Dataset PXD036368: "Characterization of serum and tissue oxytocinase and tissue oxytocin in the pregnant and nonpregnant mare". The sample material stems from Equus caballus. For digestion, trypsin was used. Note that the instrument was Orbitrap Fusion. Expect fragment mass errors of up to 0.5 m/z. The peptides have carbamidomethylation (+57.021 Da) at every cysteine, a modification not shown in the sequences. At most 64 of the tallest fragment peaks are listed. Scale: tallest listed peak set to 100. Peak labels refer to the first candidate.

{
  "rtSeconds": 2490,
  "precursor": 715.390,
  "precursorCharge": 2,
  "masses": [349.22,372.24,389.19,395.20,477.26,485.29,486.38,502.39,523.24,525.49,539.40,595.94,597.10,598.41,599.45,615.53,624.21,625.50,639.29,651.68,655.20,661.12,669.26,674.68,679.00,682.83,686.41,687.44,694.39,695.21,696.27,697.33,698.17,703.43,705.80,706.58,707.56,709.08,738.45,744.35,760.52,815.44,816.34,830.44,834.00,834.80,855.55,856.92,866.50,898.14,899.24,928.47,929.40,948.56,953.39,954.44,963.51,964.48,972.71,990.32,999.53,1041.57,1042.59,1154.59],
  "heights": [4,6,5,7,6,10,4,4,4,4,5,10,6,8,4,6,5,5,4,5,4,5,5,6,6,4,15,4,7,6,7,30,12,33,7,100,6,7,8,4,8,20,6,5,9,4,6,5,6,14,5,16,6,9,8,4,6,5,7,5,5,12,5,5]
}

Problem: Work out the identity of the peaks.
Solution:
| m/z | ion |
|---|---|
| 523.24 | y4 |
| 686.41 | y5 +Y |
| 815.44 | y6 +E |
| 928.47 | y7 +L |
| 1041.57 | y8 +L |
| 1154.59 | y9 +I |
| 389.19 | b3 +QFI |
| 502.39 | b4 +L |
| 615.53 | b5 +L |
| 744.35 | b6 +E |
| 372.24 | b3-NH3 |
| 485.29 | b4-NH3 |
| 598.41 | b5-NH3 |
| 706.58 | precursor-H2O++ |
| 486.38 | b4-NH3 M+1 |
| 599.45 | b5-NH3 M+1 |
| 687.44 | y5 M+1 |
| 816.34 | y6 M+1 |
| 929.40 | y7 M+1 |
| 1042.59 | y8 M+1 |

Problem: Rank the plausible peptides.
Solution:
1) QFILLEYNYVK, 99%

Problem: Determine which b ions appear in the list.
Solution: b3, b4, b5 and b6.

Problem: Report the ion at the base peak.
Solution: For m/z 706.58, the assignment is precursor-H2O++: the whole peptide after loss of water.

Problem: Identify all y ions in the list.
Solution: y4, y5, y6, y7, y8 and y9.

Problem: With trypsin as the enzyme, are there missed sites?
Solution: None.